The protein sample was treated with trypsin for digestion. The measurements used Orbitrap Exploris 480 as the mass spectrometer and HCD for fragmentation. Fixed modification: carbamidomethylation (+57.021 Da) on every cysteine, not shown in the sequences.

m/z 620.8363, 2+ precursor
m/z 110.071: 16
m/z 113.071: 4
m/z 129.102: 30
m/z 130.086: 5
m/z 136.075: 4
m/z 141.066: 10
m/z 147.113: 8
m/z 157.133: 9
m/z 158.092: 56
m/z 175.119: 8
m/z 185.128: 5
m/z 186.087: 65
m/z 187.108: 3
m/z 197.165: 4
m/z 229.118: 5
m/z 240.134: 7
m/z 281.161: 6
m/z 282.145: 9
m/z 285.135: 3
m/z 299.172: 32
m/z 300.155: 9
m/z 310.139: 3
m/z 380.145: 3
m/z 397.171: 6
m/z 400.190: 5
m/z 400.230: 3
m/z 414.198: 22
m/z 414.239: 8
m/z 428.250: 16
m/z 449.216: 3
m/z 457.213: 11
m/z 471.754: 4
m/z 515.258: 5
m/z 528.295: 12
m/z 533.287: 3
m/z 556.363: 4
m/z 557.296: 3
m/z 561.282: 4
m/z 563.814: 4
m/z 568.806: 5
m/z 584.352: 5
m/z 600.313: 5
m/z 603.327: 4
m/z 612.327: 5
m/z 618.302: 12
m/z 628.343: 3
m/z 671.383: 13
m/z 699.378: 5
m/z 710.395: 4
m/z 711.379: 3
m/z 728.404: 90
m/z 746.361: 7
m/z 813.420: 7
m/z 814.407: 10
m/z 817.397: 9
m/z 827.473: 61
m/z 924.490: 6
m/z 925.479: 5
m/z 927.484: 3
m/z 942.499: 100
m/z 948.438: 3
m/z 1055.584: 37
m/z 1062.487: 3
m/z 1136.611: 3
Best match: NALDVGSRPPSK
Estimated confidence: confident
Chemical formula: C52H89N17O18; Calculated monoisotopic mass: 1239.6571 Da; Error: +0.7 ppm; Bonds covered: 9 of 11; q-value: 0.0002; Neutral mass: 1239.658 Da
What each peak is: y1 (147.113), y4 (428.250), y5 (584.352), y6 (671.383), y7 (728.404), y8 (827.473), y8²⁺ (414.239), y9 (942.499), y9²⁺ (471.754), y10 (1055.584), y10²⁺ (528.295), y11²⁺ (563.814), b2 (186.087), b3 (299.172), b4 (414.198), b8 (813.420), y1-H2O (129.102), y1-NH3 (130.086), y7-H2O (710.395), y7-NH3 (711.379), y9-H2O (924.490), y9-NH3 (925.479), b3-H2O (281.161), b3-NH3 (282.145), b4-NH3 (397.171), a2 (158.092), prec-NH3²⁺ (612.327), AL-CO internal (157.133), AL internal (185.128), LD internal (229.118), ALD internal (300.155), VGSR internal (400.230)